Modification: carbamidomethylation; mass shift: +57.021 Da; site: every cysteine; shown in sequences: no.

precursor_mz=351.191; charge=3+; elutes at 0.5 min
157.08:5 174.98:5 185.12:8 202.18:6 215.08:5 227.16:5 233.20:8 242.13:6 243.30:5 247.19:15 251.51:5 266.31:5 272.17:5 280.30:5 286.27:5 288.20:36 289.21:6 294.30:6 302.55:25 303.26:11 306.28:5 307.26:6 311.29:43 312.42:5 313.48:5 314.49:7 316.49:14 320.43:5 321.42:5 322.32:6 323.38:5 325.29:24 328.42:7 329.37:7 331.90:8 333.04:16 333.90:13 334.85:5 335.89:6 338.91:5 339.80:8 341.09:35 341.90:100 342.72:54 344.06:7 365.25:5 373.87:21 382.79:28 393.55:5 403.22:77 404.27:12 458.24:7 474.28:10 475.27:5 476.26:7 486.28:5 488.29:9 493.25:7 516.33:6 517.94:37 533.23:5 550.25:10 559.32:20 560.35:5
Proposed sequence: QHVQGVDIR
Estimated confidence: 99%
Modified residues: none
Calculated mass: 1050.5570 Da
Explained intensity: 30%
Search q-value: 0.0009
Peaks accounted for:
157.08 5 ?
174.98 5 ?
185.12 8 ?
202.18 6 ?
215.08 5 ?
227.16 5 ?
233.20 8 ?
242.13 6 ?
243.30 5 ?
247.19 15 b4^2
251.51 5 ?
266.31 5 ?
272.17 5 ?
280.30 5 ?
286.27 5 ?
288.20 36 y2
289.21 6 ?
294.30 6 ?
302.55 25 ?
303.26 11 ?
306.28 5 ?
307.26 6 ?
311.29 43 ?
312.42 5 ?
313.48 5 ?
314.49 7 ?
316.49 14 ?
320.43 5 ?
321.42 5 ?
322.32 6 ?
323.38 5 ?
325.29 24 b6^2
328.42 7 ?
329.37 7 ?
331.90 8 ?
333.04 16 ?
333.90 13 ?
334.85 5 ?
335.89 6 ?
338.91 5 ?
339.80 8 ?
341.09 35 ?
341.90 100 ?
342.72 54 ?
344.06 7 ?
365.25 5 b3
373.87 21 b7-H2O^2
382.79 28 b7^2
393.55 5 ?
403.22 77 y3
404.27 12 y3+i
458.24 7 ?
474.28 10 ?
475.27 5 ?
476.26 7 ?
486.28 5 ?
488.29 9 ?
493.25 7 b4
516.33 6 ?
517.94 37 ?
533.23 5 ?
550.25 10 b5
559.32 20 y5
560.35 5 y5+i

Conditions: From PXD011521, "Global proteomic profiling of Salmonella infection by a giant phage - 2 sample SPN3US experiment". Proteolysis was carried out with trypsin. For these measurements the instrument was LTQ Orbitrap Velos. Low-resolution MS/MS; allow 0.5 m/z on fragment masses.